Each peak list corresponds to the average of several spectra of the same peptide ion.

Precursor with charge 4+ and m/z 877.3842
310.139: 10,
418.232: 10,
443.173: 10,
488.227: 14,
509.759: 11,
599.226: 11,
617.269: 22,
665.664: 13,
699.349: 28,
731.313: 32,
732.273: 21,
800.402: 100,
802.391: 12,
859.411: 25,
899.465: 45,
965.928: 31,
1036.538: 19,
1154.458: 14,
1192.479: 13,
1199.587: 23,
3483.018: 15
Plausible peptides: {"RMAEENKWTDN(deam)AEPTEDSSDYHVTTSQHAR": "good"}
Mods: deamidation on N11; Monoisotopic mass: 3505.5077 Da; Intensity explained: 78%; Protein: Translation initiation factor IF-2 (infB, P0A705); Location: 208-237; Organism: Escherichia coli; Residues the ladder does not order: R1-E4, W8-E13, P14-D20, T25-R30
Assigned peaks: y6 699.349, y7 800.402, y8 899.465, y9 1036.538, y10 1199.587, y17 2+ 965.928, b4 488.227, b5 617.269, b6 731.313, b7 859.411, b20 2+ 1154.458, y9-H2O 2+ 509.759, int PTED 443.173

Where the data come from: This sample is of Escherichia coli origin. Peptides were fragmented with HCD.